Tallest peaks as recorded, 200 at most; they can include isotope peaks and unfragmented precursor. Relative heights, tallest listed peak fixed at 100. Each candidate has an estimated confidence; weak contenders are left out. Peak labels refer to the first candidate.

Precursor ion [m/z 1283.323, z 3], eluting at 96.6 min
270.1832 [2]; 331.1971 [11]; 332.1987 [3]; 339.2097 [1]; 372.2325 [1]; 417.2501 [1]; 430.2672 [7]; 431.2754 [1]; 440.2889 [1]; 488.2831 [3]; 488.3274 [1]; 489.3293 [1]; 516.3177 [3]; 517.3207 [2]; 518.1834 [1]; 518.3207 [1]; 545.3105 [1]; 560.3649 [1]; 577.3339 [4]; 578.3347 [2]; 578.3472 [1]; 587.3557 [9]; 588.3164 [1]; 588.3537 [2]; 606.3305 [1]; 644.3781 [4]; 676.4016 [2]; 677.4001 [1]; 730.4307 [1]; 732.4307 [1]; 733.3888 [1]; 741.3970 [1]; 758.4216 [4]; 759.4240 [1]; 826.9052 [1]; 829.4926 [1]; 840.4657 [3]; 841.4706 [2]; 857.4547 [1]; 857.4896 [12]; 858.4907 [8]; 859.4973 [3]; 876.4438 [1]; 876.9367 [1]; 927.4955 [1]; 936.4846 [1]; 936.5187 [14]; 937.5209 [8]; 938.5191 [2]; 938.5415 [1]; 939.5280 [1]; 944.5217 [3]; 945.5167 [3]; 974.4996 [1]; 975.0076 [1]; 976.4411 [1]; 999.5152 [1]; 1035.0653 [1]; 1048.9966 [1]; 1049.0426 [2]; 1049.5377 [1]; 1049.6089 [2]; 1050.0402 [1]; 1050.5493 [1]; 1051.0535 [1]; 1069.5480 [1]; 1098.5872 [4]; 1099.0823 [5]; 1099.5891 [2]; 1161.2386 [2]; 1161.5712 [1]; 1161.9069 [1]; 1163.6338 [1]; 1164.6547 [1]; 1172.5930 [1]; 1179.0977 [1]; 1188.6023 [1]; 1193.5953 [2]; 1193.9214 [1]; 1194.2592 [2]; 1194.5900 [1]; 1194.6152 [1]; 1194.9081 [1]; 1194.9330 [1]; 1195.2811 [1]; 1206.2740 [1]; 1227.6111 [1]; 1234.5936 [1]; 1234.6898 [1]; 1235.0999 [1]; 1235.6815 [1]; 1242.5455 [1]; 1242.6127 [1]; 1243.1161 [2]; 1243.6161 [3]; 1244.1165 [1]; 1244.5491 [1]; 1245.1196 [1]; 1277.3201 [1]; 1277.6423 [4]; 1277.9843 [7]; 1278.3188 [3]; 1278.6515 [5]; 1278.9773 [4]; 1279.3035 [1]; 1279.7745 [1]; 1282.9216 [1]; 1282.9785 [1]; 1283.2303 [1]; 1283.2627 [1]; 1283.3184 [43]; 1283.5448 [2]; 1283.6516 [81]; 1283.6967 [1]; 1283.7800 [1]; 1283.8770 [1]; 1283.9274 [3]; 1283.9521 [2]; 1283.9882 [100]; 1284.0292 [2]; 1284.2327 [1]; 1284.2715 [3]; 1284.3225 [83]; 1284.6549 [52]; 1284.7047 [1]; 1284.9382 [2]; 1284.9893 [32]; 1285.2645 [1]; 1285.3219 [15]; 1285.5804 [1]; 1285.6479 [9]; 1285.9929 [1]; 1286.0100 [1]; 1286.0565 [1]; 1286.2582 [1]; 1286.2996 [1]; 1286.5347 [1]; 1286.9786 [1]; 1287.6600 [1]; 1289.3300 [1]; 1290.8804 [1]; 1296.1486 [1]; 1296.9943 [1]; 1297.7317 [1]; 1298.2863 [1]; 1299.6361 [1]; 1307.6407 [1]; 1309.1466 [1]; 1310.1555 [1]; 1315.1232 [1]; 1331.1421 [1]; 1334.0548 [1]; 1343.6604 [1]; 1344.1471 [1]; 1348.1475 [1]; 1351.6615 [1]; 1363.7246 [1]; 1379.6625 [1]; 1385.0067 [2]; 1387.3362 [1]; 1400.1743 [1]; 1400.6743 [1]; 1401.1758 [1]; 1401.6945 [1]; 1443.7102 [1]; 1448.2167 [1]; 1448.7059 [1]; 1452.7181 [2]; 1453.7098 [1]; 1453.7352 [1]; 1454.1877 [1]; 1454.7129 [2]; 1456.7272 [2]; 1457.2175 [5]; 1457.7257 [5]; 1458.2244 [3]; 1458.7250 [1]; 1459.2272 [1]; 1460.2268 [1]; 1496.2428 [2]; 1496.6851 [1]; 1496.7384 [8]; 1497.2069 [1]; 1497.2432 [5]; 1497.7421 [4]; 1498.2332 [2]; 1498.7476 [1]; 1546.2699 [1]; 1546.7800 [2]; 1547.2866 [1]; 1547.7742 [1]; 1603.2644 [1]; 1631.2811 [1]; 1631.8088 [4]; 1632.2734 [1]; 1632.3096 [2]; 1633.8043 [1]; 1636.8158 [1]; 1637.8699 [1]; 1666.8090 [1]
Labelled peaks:
270.1832 → b3
331.1971 → y3
332.1987 → y3 iso1
417.2501 → internal VVFA
430.2672 → y4
488.3274 → a5
489.3293 → a5 iso1
516.3177 → b5
517.3207 → b5 iso1
518.3207 → b5 iso2
577.3339 → y5
578.3347 → y5 iso1
587.3557 → b6
588.3537 → b6 iso1
606.3305 → internal PYVFV
644.3781 → b7
676.4016 → y6
677.4001 → y6 iso1
730.4307 → a8
741.3970 → b8-NH3
758.4216 → b8
759.4240 → b8 iso1
826.9052 → y14²⁺
829.4926 → a9
840.4657 → b9-NH3
841.4706 → b9-NH3 iso1
857.4896 → b9
858.4907 → b9 iso1
859.4973 → b9 iso2
876.4438 → y15²⁺
927.4955 → b10-NH3
936.5187 → y8
937.5209 → y8 iso1
938.5191 → y8 iso2
939.5280 → y8 iso3
944.5217 → b10
945.5167 → b10 iso1
974.4996 → y17²⁺
975.0076 → y17²⁺ iso1
999.5152 → b19²⁺
1049.0426 → b20²⁺
1049.5377 → b20²⁺ iso1
1049.6089 → y9
1050.0402 → b20²⁺ iso2
1050.5493 → b20²⁺ iso3
1098.5872 → b21²⁺
1099.0823 → b21²⁺ iso1
1099.5891 → b21²⁺ iso2
1163.6338 → y10
1193.5953 → y32³⁺
1193.9214 → y32³⁺ iso1
1194.2592 → y32³⁺ iso2
1194.5900 → y32³⁺ iso3
1234.5936 → b23-NH3²⁺
1234.6898 → y11
1235.0999 → b23-NH3²⁺ iso1
1243.1161 → b23²⁺
1243.6161 → b23²⁺ iso1
1244.1165 → b23²⁺ iso2
1277.3201 → parent-H2O³⁺
1277.6423 → parent-NH3³⁺
1277.9843 → parent-NH3³⁺ iso1
1278.3188 → parent-NH3³⁺ iso2
1278.6515 → parent-NH3³⁺ iso3
1283.3184 → parent³⁺
1283.6516 → parent³⁺ iso1
1307.6407 → b24²⁺
1363.7246 → y12
1400.1743 → b26²⁺
1400.6743 → b26²⁺ iso1
1401.1758 → b26²⁺ iso2
1443.7102 → y25-H2O²⁺
1448.2167 → b27-NH3²⁺
1448.7059 → b27-NH3²⁺ iso1
1452.7181 → y25²⁺
1456.7272 → b27²⁺
1457.2175 → b27²⁺ iso1
1457.7257 → b27²⁺ iso2
1458.2244 → b27²⁺ iso3
1496.2428 → y26²⁺
1496.7384 → b28-NH3²⁺
1497.2432 → b28-NH3²⁺ iso1
1497.7421 → b28-NH3²⁺ iso2
1498.2332 → b28-NH3²⁺ iso3
1631.2811 → y29²⁺
1666.8090 → y30²⁺
Potential peptides:
1) GLVVFAGNVSPIDIYSHMPVVC(cam)EEANIPYVFVPSK (0.98)
Calculated mass: 3846.9365 Da; Share of listed intensity explained: 47%; Bond coverage: 20 of 34; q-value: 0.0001; Measured neutral mass: 3846.947 Da; Residues the ladder does not order: G1-V3, V4-F5, P11-M18, C22-E23, P28-Y29, P33-K35

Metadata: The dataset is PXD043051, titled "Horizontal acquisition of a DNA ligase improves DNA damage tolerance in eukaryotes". The sample originates from Adineta vaga. Sample details: material: whole animal soluble protein extract. The peptides come from proteins digested with trypsin. Instrument for these spectra: timsTOF Pro.